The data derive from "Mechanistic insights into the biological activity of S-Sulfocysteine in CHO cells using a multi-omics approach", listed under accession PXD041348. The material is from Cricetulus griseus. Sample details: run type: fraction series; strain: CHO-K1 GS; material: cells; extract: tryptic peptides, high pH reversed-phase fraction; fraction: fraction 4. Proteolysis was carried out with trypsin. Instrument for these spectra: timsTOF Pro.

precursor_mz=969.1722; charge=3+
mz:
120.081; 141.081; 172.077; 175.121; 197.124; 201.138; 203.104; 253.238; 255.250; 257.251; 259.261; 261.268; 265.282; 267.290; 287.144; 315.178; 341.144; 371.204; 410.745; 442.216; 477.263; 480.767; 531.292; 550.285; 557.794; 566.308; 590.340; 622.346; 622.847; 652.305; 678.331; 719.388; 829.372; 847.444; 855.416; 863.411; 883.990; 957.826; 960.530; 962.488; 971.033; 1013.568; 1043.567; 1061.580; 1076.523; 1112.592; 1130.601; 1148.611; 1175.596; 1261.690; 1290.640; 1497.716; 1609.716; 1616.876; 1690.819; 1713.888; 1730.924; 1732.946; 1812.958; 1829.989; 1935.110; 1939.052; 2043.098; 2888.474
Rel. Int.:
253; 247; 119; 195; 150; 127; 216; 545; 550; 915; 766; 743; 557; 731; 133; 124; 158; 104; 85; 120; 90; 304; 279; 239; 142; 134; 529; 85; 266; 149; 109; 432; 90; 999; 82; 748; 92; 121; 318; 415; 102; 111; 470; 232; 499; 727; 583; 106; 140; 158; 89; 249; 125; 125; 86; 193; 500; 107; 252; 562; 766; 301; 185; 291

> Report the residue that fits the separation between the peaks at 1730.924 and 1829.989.
Gap 99.065: valine (V), residue mass 99.068.

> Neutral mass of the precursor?
2904.495 Da, from (m/z − 1.00728) × 3.

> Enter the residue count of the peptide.
24 residues.

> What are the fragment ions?
847.444 is b5, 863.411 is y8, 1130.601 is b8-H2O, 1829.989 is b14, 1730.924 is b13, 1076.523 is y10, 1043.567 is b7-H2O, 719.388 is b4, 962.488 is y9, 960.530 is b6, 120.081 is imm F, 1812.958 is b14-NH3, 1061.580 is b7, 175.121 is y1, 1713.888 is b13-NH3, 2043.098 is b16, 1261.690 is b9, 1175.596 is y11, 1616.876 is b12, 678.331 is y6, 1148.611 is b8, 477.263 is b2

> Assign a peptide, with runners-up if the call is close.
1. (tmtpro)-GDLEQLTSLLQNNVNVNAQNGFGR (confidence 99%)

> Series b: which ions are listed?
b2, b4, b5, b6, b7, b8, b9, b12, b13, b14 and b16.